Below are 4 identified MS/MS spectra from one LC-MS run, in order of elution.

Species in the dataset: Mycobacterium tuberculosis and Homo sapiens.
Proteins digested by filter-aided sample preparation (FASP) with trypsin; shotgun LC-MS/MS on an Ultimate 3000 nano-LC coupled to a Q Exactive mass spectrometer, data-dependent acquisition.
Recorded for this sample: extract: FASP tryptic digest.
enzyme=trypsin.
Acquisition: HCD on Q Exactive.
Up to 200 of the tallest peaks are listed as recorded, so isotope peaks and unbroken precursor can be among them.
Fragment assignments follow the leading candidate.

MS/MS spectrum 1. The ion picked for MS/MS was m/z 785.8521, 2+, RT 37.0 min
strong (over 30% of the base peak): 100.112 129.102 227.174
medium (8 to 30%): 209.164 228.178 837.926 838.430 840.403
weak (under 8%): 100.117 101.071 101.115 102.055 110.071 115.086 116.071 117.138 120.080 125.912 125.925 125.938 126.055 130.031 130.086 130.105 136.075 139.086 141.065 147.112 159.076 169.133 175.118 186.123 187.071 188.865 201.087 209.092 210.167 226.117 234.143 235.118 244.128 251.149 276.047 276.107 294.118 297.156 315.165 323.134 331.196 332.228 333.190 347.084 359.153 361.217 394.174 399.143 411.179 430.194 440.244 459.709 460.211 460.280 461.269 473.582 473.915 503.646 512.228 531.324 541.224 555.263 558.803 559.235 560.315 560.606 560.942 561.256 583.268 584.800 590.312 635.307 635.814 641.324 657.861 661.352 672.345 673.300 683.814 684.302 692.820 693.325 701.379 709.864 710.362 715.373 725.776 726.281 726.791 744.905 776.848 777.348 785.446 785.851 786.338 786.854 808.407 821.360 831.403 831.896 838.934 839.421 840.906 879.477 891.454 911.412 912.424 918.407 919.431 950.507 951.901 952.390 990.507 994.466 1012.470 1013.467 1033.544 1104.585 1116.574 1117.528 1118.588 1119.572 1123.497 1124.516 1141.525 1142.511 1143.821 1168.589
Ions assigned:
  147.112 y1+
  332.228 y3+
  461.269 y4+
  590.312 y5+
  661.352 y6+
  808.407 y7+
  1012.470 y9+
  1141.525 y10+
  635.307 y11++
  692.820 y12++
  187.071 b2+
  430.194 b4+
  559.235 b5+
  129.102 y1-H2O+
  130.086 y1-NH3+
  994.466 y9-H2O+
  1123.497 y10-H2O+
  683.814 y12-H2O++
  684.302 y12-NH3++
  541.224 b5-H2O+
  159.076 a2+
  776.848 parent-H2O++
  777.348 parent-NH3++
  785.851 parent++
  102.055 E immonium
  120.080 F immonium
  130.105 y1-H2O+ iso1
  635.814 y11++ iso1
  1013.467 y9+ iso1
Putative IDs:
#1 ADDKETCFAEEGKK: 0.90
Molecular formula: C65H103N17O26S
Monoisotopic mass: 1569.6981 Da
Matched intensity: 21%
Taxon: Homo sapiens
Observed mass: 1569.690 Da

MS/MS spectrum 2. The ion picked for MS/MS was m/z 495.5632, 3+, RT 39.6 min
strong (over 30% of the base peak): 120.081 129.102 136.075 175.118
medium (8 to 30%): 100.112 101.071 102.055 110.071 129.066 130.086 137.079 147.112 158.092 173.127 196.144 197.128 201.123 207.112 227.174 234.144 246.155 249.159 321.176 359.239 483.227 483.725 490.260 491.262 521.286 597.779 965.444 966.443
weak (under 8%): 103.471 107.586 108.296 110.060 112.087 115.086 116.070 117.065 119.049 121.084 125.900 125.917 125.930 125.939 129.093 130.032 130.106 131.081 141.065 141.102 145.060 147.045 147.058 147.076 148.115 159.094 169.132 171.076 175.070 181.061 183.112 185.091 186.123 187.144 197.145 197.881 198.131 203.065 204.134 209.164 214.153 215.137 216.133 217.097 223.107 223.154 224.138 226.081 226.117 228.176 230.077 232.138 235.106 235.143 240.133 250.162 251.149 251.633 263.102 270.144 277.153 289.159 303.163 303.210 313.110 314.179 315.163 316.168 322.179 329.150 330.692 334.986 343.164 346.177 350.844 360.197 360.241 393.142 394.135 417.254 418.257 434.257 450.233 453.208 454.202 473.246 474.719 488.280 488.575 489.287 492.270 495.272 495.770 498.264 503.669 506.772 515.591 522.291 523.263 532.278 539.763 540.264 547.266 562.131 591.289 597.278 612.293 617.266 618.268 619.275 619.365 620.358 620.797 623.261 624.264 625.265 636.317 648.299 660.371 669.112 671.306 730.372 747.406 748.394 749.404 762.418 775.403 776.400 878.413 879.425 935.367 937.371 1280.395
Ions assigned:
  175.118 y1+
  303.210 y2+
  417.254 y3+
  532.278 y4+
  660.371 y5+
  330.692 y5++
  775.403 y6+
  878.413 y7+
  965.444 y8+
  483.227 y8++
  539.763 y9++
  597.278 y10++
  145.060 b2+
  158.092 y1-NH3+
  474.719 y8-NH3++
  117.065 a2+
  112.087 R-NH3 immonium
  120.081 F immonium
  121.084 F immonium iso1
  159.094 y1-NH3+ iso1
  418.257 y3+ iso1
  483.725 y8++ iso1
  540.264 y9++ iso1
  597.779 y10++ iso1
  776.400 y6+ iso1
  966.443 y8+ iso1
Putative IDs:
#1 GSFDISCDKDNKR: 0.99
Molecular formula: C60H97N19O23S
Monoisotopic mass: 1483.6725 Da
Matched intensity: 23%
Taxon: Homo sapiens
Observed mass: 1483.668 Da

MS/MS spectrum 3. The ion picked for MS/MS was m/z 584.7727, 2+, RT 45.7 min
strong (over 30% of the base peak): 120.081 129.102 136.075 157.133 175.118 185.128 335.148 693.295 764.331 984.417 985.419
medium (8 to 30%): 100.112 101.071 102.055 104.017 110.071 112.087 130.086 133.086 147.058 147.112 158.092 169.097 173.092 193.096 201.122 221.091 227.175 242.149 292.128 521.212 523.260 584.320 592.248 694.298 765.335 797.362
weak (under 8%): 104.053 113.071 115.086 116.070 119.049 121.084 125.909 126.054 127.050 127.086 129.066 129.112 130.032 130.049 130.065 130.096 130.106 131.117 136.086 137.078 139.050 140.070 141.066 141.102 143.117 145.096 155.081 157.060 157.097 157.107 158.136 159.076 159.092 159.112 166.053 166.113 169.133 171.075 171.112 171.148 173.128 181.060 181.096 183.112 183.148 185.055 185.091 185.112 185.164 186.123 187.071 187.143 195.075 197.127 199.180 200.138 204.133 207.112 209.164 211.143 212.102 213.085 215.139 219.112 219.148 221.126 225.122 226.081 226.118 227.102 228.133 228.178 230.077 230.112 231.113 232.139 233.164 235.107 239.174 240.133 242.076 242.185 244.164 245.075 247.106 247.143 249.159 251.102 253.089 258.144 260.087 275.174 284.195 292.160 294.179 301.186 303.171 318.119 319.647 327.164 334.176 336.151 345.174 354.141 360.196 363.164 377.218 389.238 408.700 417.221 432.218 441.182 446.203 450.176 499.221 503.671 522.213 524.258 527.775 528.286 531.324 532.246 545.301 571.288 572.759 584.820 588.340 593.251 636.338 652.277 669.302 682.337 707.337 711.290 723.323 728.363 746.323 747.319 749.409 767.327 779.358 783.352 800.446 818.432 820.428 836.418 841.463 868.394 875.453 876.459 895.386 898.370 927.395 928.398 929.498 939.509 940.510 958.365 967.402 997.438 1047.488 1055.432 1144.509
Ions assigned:
  175.118 y1+
  232.139 y2+
  335.148 y3+
  450.176 y4+
  521.212 y5+
  592.248 y6+
  693.295 y7+
  764.331 y8+
  927.395 y9+
  984.417 y10+
  185.128 b2+
  242.149 b3+
  157.107 y1-H2O+
  158.092 y1-NH3+
  318.119 y3-NH3+
  746.323 y8-H2O+
  157.133 a2+
  143.117 int(IG-CO)
  145.096 int(AT-CO)
  155.081 int(AT-H2O)
  159.076 int(AD-CO)
  171.112 int(IG)
  173.092 int(AT)
  187.071 int(AD)
  193.096 int(GY-CO)
  207.112 int(YA-CO)
  221.091 int(GY)
  235.107 int(YA)
  292.128 int(GYA)
  334.176 int(IGY)
  336.151 int(YAT)
  112.087 R-NH3 immonium
  129.112 R immonium
  136.075 Y immonium
  137.078 Y immonium iso1
  158.136 a2+ iso1
  522.213 y5+ iso1
  593.251 y6+ iso1
  694.298 y7+ iso1
  765.335 y8+ iso1
  985.419 y10+ iso1
Putative IDs:
#1 AIGYATAADCGR: 0.99
Molecular formula: C48H77N15O17S
Monoisotopic mass: 1167.5343 Da
Matched intensity: 48%
Taxon: Homo sapiens
Observed mass: 1167.531 Da

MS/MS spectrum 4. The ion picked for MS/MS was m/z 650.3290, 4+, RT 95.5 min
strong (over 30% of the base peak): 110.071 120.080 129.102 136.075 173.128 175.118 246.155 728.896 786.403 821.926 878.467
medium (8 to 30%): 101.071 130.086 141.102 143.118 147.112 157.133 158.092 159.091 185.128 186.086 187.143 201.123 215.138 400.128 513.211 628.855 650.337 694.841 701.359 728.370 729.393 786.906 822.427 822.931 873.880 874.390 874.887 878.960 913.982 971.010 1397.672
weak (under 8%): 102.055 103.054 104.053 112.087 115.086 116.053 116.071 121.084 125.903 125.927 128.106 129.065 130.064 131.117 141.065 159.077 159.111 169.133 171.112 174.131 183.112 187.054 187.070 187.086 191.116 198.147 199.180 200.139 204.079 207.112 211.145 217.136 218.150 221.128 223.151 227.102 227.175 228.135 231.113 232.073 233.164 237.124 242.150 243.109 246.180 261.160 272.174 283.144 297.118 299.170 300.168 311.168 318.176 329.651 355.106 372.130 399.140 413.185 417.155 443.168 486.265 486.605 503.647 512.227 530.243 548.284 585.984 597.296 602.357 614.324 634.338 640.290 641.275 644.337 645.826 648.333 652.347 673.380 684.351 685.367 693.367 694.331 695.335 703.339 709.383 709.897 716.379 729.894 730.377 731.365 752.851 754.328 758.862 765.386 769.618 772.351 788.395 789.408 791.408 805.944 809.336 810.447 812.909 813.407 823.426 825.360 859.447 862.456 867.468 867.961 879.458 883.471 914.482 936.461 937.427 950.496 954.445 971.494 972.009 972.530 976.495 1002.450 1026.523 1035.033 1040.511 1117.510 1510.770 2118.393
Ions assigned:
  175.118 y1+
  246.155 y2+
  602.357 y5+
  972.530 y9+
  628.855 y11++
  693.367 y12++
  728.896 y13++
  486.265 y13+++
  786.403 y14++
  821.926 y15++
  548.284 y15+++
  878.467 y16++
  585.984 y16+++
  913.982 y17++
  971.010 y18++
  1035.033 y19++
  232.073 b2+
  417.155 b4+
  530.243 b5+
  772.351 b7+
  158.092 y1-NH3+
  812.909 y15-H2O++
  813.407 y15-NH3++
  1026.523 y19-NH3++
  399.140 b4-H2O+
  400.128 b4-NH3+
  512.227 b5-H2O+
  513.211 b5-NH3+
  640.290 b6-H2O+
  641.275 b6-NH3+
  754.328 b7-H2O+
  825.360 b8-H2O+
  954.445 b18-H2O++
  101.071 a1+
  204.079 a2+
  645.826 parent-H2O++++
  157.133 int(AI-CO)
  159.077 int(AD-CO)
  185.128 int(AI)
  186.086 int(AN)
  187.070 int(AD)
  200.139 int(NL-CO)
  228.135 int(NL)
  242.150 int(LQ)
  243.109 int(QN)
  299.170 int(ANL)
  102.055 E immonium
  112.087 R-NH3 immonium
  729.393 y13++ iso1
  729.894 y13++ iso2
  786.906 y14++ iso1
  822.427 y15++ iso1
  822.931 y15++ iso2
  823.426 y15++ iso3
  914.482 y17++ iso1
Putative IDs:
#1 QCANLQNAIADAEQRGELALKDAR: 0.99
Molecular formula: C106H180N36O38S
Monoisotopic mass: 2597.2980 Da
Matched intensity: 46%
Taxon: Homo sapiens
Observed mass: 2597.287 Da